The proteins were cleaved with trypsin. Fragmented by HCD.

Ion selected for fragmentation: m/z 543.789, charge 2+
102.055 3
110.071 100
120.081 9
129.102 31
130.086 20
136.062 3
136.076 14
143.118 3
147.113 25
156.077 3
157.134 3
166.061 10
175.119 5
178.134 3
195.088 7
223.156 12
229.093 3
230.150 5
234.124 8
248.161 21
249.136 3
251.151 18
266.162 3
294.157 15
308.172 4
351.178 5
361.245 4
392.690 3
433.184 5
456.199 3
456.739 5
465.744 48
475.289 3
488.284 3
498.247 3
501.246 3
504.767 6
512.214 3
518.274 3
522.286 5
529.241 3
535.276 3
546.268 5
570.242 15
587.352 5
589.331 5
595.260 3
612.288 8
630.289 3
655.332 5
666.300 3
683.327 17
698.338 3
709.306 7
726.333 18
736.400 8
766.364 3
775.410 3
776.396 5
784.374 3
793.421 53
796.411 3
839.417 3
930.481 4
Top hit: [Carbamyl]-LHGFNNLTK
Probability: 85%
Alternative assignments: none close
Molecular formula: C48H75N15O14
Intensity explained: 71%
Cleavages seen: 8 of 8
Measured neutral mass: 1085.563 Da
What each peak is:
110.071 imm(H)
793.421 y7
465.744 y8²⁺
129.102 a1
147.113 y1
248.161 y2
130.086 y1-NH3
726.333 b6
294.157 b2
120.081 imm(F)
612.288 b5
736.400 y6
709.306 b6-NH3
195.088 int(HG)
456.739 y8-H2O²⁺
351.178 b3
230.150 y2-H2O
589.331 y5
433.184 int(GFNN)
776.396 y7-NH3
930.481 y8
361.245 y3
498.247 b4
456.199 int(HGFN)
229.093 int(NN)
775.410 y7-H2O
839.417 b7
475.289 y4
535.276 parent-NH3²⁺
698.338 a6
266.162 a2
595.260 b5-NH3